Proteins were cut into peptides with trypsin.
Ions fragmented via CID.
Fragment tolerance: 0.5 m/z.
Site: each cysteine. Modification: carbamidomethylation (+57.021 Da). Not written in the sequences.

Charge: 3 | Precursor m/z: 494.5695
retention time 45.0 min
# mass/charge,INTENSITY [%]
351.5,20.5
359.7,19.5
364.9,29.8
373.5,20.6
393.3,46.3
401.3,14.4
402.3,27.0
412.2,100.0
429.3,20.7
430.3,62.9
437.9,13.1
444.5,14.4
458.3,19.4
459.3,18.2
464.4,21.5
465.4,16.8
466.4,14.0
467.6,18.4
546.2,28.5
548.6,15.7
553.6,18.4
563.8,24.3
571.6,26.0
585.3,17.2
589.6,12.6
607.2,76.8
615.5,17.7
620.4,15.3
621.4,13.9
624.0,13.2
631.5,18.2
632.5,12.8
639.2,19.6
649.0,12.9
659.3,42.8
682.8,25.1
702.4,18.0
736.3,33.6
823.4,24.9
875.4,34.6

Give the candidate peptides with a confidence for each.
VSAQCLSEIEM[+15.9949]AK
Certainty: high
Runners-up: -

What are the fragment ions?
mz,ion
412.2,y7++
607.2,y5
659.3,b6
875.4,b8
736.3,y6
546.2,b5
823.4,y7
429.3,b8-H2O++

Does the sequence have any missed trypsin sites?
No, none.

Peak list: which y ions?
y5, y6 and y7.